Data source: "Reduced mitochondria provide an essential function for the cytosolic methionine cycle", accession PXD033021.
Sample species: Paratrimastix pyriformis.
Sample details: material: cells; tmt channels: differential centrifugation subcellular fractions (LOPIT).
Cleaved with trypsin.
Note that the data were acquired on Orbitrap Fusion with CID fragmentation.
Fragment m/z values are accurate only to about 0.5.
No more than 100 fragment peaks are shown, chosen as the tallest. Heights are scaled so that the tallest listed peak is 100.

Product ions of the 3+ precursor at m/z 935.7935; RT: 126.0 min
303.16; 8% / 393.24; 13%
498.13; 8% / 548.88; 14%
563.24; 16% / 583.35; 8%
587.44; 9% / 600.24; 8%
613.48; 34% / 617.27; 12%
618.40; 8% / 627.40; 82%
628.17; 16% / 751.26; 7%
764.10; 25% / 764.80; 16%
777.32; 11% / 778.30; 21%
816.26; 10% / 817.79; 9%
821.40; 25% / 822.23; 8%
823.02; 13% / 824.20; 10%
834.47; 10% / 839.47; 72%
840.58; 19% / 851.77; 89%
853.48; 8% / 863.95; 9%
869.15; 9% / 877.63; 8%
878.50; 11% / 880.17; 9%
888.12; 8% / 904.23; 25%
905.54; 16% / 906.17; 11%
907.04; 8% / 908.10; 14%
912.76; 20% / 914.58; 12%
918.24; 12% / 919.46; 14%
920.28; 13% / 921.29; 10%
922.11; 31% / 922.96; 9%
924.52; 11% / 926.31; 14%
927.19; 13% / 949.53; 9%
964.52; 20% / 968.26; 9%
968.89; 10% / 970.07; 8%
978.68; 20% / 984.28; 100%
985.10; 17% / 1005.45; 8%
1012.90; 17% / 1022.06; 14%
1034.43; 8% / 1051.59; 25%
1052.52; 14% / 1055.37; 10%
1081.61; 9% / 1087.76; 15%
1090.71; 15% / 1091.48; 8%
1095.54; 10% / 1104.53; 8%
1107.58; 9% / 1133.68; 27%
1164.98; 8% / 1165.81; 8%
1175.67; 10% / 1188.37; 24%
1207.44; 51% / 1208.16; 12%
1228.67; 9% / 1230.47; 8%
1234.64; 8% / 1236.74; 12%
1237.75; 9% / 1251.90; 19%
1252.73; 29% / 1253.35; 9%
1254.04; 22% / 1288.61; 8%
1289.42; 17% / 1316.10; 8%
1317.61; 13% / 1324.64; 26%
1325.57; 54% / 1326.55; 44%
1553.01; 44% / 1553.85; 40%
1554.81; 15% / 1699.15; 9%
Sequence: [TMT6plex]-YFSPDREEPGFSLSISFGQEGAR
Match probability: 0.99
Alternatives: nothing close
Molecular formula: C123[13C]4H186N31[15N]O40; Calculated mass: 2804.3609 Da; Error: -0.8 ppm; Matched intensity: 42%; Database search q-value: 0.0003; Protein's organism: Paratrimastix pyriformis; Residues the ladder does not order: P4-D5, P9-F11, S12-L13, S16-F17, G18-E20, G21-A22
Annotated peaks:
mz,ion
303.16,y3
393.24,b1
498.13,b6²⁺
600.24,y6-NH3
617.27,y6
627.40,b3
777.32,y15²⁺
778.30,b11²⁺
821.40,b12²⁺ or b5-H2O
834.47,y8-NH3
839.47,b5
840.58,b5 M+1
851.77,y8
869.15,b13-H2O²⁺
906.17,y17²⁺
964.52,y9
984.28,y18²⁺
1034.43,y10-NH3
1051.59,y10
1052.52,y10 M+1
1107.58,b7-NH3
1133.68,y21²⁺
1207.44,y22²⁺
1234.64,y12-NH3
1316.10,b22²⁺
1553.01,y15
1553.85,y15 M+1